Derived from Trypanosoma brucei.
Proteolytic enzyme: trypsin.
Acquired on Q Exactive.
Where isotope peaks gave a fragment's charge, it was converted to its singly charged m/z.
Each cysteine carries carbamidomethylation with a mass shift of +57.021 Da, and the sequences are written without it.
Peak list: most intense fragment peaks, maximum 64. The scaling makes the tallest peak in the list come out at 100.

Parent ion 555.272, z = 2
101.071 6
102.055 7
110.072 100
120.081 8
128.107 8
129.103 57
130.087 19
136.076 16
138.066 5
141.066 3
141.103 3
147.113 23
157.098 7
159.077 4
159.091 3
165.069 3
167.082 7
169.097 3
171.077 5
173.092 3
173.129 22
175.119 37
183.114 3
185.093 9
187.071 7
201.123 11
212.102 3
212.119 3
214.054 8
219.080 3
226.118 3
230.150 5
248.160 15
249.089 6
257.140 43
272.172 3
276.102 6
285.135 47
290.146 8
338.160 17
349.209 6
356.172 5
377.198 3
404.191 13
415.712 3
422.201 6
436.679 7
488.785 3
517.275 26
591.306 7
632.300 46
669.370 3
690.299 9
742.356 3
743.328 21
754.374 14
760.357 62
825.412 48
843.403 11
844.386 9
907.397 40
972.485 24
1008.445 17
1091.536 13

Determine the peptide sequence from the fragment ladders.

The neutral mass of the precursor (m/z 555.272, 2+) is 1108.529 Da.

y ions: C-terminus first, starting mass water plus a proton (19.018):
y1 147.113: +128.095 = K
y2 248.160: +101.047 = T
y3 349.209: +101.049 = T
y ion 591.306: +242.097 = a gap (could be N + Q, in either order)
y ion 754.374: +163.068 = Y
y ion 825.412: +71.038 = A
y ion 972.485: +147.073 = F
Step from the last y ion to MH+: 137.05 = H

From a start of one proton (1.007), the b ions read from the N-terminal end:
b2 285.135: +284.128 = a gap (could be F + H, in either order)
b3 356.172: +71.037 = A
b ion 690.299: +334.127 = a stretch of undetermined residues

Given the precursor mass, the b ion at 690.299 and the y ion at 591.306 break bonds that are 171.06 apart: a gap (could be G + N, in either order)
Given the precursor mass, the b ion at 690.299 and the y ion at 349.209 break bonds that are 71.04 apart: A

From these steps alone: HFAY<171.06>ATTK.

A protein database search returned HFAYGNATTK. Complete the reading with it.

171.06: GN, 171.064 by calculation
The peptide's calculated mass is 1108.530 Da.

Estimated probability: 0.99
Ions assigned:
y1: 147.113
y2: 248.160
y3: 349.209
y6: 591.306
y7: 754.374
y8: 825.412
y9: 972.485
b2: 285.135
b3: 356.172
b6: 690.299
y1-H2O: 129.103
y1-NH3: 130.087
y2-H2O: 230.150
b3-H2O: 338.160
b7-H2O: 743.328
a2: 257.140
int. AT: 173.092
immonium H: 110.072
immonium F: 120.081
immonium Y: 136.076